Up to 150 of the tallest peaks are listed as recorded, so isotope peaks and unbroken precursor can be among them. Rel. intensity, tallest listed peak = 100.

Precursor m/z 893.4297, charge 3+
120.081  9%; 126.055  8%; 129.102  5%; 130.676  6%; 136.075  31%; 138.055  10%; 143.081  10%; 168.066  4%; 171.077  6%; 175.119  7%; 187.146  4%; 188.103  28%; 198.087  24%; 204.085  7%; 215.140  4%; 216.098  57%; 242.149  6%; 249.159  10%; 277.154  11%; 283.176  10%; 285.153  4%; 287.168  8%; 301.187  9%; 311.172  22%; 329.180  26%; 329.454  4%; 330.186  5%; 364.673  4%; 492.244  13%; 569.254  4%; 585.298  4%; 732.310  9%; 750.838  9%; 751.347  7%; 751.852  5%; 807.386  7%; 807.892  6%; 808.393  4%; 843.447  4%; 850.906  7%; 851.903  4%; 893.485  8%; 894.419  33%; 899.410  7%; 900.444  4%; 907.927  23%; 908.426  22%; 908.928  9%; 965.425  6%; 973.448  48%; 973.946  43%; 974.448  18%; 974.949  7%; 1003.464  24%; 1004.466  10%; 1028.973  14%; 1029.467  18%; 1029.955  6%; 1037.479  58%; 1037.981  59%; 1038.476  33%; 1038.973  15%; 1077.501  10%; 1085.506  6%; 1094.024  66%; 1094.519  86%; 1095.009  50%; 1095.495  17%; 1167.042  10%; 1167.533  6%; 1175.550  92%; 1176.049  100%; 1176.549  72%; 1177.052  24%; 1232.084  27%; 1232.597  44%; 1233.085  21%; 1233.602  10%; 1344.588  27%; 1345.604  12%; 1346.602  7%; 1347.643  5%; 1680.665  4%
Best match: NTLYLQMNNLRAE(cam)GTAVYYC(cam)AR
Conf.: more likely than not, 65%
Other possibilities: n/a
Ion assignments: 175.119: y1; 569.254: y4; 732.310: y5; 1003.464: y8; 850.906: y14²⁺; 907.927: y15²⁺; 973.448: y16²⁺; 1037.479: y17²⁺; 1094.024: y18²⁺; 1175.550: y19²⁺; 1232.084: y20²⁺; 216.098: b2; 329.180: b3; 492.244: b4; 899.410: y15-NH3²⁺; 1028.973: y17-NH3²⁺; 1085.506: y18-NH3²⁺; 1167.042: y19-NH3²⁺; 198.087: b2-H2O; 311.172: b3-H2O; 188.103: a2; 301.187: a3; 215.140: internal-TL; 242.149: internal-LQ; 249.159: internal-LY-CO; 277.154: internal-LY; 136.075: immonium Y; 330.186: b3 13C; 908.426: y15²⁺ 13C; 908.928: y15²⁺ 13C2; 973.946: y16²⁺ 13C; 974.448: y16²⁺ 13C2; 974.949: y16²⁺ 13C3; 1004.466: y8 13C; 1029.467: y17-NH3²⁺ 13C; 1037.981: y17²⁺ 13C; 1038.476: y17²⁺ 13C2; 1038.973: y17²⁺ 13C3; 1094.519: y18²⁺ 13C; 1176.049: y19²⁺ 13C; 1176.549: y19²⁺ 13C2; 1177.052: y19²⁺ 13C3

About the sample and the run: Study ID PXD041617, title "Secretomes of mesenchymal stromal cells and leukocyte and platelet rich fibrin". Sample species: Homo sapiens. The protein sample was treated with trypsin for digestion. Run on LTQ Orbitrap Elite, fragmented with HCD.